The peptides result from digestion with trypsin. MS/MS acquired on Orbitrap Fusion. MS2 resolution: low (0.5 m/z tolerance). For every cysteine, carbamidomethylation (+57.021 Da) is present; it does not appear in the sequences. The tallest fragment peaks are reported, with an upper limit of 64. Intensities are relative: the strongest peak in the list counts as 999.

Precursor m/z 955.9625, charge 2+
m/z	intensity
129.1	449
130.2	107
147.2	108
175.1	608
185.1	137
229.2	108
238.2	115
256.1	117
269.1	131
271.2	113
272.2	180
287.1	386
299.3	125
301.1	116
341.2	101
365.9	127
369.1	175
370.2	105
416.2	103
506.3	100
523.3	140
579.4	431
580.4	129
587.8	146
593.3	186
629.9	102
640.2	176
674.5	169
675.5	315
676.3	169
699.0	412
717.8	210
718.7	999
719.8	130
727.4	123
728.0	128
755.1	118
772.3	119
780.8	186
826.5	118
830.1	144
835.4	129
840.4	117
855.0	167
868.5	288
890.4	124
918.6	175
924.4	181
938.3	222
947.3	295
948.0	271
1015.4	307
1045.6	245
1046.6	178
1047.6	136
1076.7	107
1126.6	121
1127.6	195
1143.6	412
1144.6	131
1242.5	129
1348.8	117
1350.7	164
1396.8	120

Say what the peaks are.
y3 +GHR = 369.1 | y5 +PI = 579.4 | y7 +CE = 868.5 | y8 +F = 1015.4 | y9 +Q = 1143.6 | y10 +V = 1242.5 | y12 +PG = 1396.8 | y12^2+ = 699.0 | y13^2+ +G = 727.4 | y15^2+ +PT = 826.5 | y16^2+ +G = 855.0 | y9-17 = 1126.6 | b2-18 = 185.1 | y1 or a2 = 175.1 | precursor-18^2+ = 947.3 | y5 isotope = 580.4 | y9 isotope = 1144.6

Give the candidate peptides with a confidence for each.
TTGPTGPGVQFCEPIGHR - 99%

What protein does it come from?
Phosphoribosylglycinamide formyltransferase 2 Purt (purT, I7F6L3), residues 296 to 313.

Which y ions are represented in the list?
y3, y5, y7, y8, y9, y10, y12, y13, y15 and y16.

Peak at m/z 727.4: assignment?
Identity of m/z 727.4: y13^2+ - the last 13 residues (GPGVQFCEPIGHR), charge 2+.